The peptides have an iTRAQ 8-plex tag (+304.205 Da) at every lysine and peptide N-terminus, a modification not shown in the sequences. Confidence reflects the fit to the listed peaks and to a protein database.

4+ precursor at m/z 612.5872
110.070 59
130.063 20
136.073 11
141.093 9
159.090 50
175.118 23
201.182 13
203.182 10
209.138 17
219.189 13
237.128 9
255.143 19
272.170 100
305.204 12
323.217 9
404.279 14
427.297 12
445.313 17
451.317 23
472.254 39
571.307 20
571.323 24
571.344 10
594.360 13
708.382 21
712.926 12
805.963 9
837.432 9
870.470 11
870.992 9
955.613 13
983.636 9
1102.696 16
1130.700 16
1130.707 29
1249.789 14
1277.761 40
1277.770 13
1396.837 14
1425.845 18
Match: VLRPGGVFFFWEHVAEPR
Assignment confidence: 0.99
Not ruled out: none found
Molecular formula: C111[13C]7H171N30[15N]O26; Calculated mass: 2446.3217 Da; Error: -0.8 ppm; Share of listed intensity explained: 54%; Organism: Felis catus
Matched peaks: 110.070 H immonium | 159.090 W immonium | 175.118 y1 | 255.143 y2-NH3 | 272.170 y2 | 404.279 b1 | 472.254 y4 | 571.323 y5 | 708.382 y6 | 712.926 b10++ | 805.963 b11++ | 837.432 y7 | 870.470 b12++ | 983.636 b7 | 1130.700 b8 | 1277.770 b9

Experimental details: Sample from Felis catus. Conditions of this sample: time: 7 days post-infection. Proteins were cut into peptides with trypsin. Data were collected on TripleTOF 5600.